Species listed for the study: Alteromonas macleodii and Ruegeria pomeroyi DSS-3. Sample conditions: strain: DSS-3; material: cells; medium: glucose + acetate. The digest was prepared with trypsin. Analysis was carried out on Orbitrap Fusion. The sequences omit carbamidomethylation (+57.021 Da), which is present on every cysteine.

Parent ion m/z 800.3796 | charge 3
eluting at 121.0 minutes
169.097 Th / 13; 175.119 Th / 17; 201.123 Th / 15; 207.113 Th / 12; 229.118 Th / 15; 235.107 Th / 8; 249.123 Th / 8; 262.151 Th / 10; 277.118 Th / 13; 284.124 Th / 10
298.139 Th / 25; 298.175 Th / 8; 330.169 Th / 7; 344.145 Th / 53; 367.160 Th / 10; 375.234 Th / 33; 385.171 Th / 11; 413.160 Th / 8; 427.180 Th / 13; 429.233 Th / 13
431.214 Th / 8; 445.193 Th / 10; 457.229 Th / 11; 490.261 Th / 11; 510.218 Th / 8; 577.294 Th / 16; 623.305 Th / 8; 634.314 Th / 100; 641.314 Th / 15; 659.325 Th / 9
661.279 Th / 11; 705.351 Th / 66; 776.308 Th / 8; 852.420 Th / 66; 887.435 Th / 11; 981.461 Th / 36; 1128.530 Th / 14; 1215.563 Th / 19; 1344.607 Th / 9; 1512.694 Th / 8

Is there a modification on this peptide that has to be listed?
Nope.

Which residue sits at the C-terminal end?
R (arginine).

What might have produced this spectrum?
1) IDDITTLDPAESFEFAGSDLSR 99%

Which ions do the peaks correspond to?
169.10 = PA internal, 175.12 = y(1), 201.12 = a(2), 207.11 = SF-CO internal, 229.12 = b(2), 235.11 = SF internal, 249.12 = FE-CO internal, 262.15 = y(2), 277.12 = FE internal, 284.12 = DPA internal, 298.14 = PAE internal, 344.15 = b(3), 375.23 = y(3), 385.17 = PAES internal, 429.23 = a(4), 431.21 = DITT internal, 445.19 = DDIT internal, 457.23 = b(4), 490.26 = y(4), 577.29 = y(5), 634.31 = y(6), 641.31 = b(6)-H2O, 659.33 = b(6), 661.28 = PAESFE internal, 705.35 = y(7), 852.42 = y(8), 887.44 = b(8), 981.46 = y(9), 1128.53 = y(10), 1215.56 = y(11), 1344.61 = y(12), 1512.69 = y(14)

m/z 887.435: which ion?
At m/z 887.435 the ion is b(8), which denotes the first 8 residues (IDDITTLD), charge 1+.

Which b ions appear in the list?
b2, b3, b4, b6 and b8.